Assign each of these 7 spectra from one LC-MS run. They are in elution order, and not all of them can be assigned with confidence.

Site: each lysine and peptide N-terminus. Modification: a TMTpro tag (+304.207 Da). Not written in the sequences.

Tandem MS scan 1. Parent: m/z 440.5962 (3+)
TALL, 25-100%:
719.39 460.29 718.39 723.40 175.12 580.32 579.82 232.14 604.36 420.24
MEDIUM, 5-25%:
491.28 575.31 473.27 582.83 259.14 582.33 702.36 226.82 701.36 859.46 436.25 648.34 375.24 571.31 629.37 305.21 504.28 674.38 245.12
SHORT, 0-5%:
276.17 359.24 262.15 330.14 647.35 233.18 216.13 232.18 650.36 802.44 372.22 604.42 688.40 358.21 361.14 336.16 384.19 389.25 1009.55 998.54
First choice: RGQVAELSR
ID confidence: secure
Other possibilities: nothing close
Molecular formula: C49[13C]7H99N17[15N]2O17
Calculated monoisotopic mass: 1318.7642 Da
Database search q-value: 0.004
Source protein: 2-dehydro-3-deoxyphosphooctonate aldolase (kdsA, P61653)
Position in protein: 222-230
Residues whose order the peaks leave open: none
Fragment matches: y1 = 175.12, y2-NH3 = 245.12, y2 = 262.15, whole tag = 305.21, y3-NH3 = 358.21, y3 = 375.24, b6^2+ = 473.27, y4 = 504.28, y5 = 575.31, b3-NH3 = 629.37, y6 = 674.38, y7 = 802.44, y8 = 859.46

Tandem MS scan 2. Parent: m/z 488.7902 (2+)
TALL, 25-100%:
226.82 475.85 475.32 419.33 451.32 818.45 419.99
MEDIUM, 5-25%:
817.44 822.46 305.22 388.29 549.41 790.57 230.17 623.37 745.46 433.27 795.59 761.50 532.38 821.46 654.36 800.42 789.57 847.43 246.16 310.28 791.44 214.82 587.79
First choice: unidentified

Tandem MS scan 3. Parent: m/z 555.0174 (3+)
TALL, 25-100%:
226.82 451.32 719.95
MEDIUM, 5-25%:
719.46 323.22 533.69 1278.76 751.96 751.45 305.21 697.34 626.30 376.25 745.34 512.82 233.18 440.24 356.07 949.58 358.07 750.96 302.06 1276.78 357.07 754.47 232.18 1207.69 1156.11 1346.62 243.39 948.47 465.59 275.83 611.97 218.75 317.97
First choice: no reliable match

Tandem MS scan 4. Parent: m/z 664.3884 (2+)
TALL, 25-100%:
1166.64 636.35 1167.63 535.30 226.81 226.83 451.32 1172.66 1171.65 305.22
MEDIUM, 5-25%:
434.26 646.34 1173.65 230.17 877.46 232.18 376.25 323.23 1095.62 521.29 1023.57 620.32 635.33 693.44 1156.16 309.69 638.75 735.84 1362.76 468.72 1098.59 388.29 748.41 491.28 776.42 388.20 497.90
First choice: ADGSLEK
ID confidence: uncertain
Other possibilities: nothing close
Fragment matches: whole tag = 305.22, b1 = 376.25, y1 = 451.32, b2 = 491.28, b4 = 635.33, y3 = 693.44, b5 = 748.41, b6 = 877.46

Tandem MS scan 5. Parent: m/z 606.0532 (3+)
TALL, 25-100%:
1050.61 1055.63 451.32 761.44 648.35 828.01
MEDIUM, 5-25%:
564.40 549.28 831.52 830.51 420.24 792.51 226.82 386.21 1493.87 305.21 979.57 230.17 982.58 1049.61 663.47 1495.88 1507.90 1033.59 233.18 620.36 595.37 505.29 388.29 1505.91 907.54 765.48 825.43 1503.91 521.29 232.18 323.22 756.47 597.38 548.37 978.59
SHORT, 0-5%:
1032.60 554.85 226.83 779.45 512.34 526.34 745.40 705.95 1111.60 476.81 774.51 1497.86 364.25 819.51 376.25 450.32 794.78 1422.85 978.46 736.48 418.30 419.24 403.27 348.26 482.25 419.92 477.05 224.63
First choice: TKGGVGLGSK
ID confidence: probable
Other possibilities: nothing close
Molecular formula: C62[13C]21H145N15[15N]6O22
Calculated monoisotopic mass: 1815.1400 Da
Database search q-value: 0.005
Source protein: Putative alcohol dehydrogenase I (adh, Q6MJG4)
Position in protein: 159-168
Residues whose order the peaks leave open: G8-S9
Fragment matches: whole tag = 305.21, y1 = 451.32, b4^2+ = 476.81, b5^2+ = 526.34, b6^2+ = 554.85, y3 = 595.37, y9^2+ = 705.95, y5 = 765.48, y8 = 978.59

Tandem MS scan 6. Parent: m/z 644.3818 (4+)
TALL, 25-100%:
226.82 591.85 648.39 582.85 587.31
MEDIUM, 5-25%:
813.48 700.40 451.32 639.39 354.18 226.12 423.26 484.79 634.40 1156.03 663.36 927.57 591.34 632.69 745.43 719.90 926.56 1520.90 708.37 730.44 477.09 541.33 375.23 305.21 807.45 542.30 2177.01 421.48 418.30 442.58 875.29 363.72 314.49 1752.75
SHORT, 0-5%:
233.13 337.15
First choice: none found

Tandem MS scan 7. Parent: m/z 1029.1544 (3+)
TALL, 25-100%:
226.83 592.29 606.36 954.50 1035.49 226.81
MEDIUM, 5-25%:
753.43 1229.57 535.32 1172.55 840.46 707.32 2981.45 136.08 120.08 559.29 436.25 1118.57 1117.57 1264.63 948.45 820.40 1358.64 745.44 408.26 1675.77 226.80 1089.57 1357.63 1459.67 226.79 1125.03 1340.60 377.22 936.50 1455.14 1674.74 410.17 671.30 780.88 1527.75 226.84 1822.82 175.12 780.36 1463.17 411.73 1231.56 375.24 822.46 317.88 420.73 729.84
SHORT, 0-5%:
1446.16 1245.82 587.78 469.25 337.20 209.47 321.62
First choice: no peptide assigned

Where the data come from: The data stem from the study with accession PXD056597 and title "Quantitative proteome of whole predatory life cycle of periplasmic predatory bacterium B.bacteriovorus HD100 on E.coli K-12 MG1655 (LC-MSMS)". The sample was sourced from Bdellovibrio bacteriovorus HD100. Sample conditions: strain: HD100 and K-12 MG1655; material: cell pellet; genotype: wild type; medium: Ca/HEPES buffer. The digestion used trypsin. Acquisition was done on Orbitrap Fusion Lumos.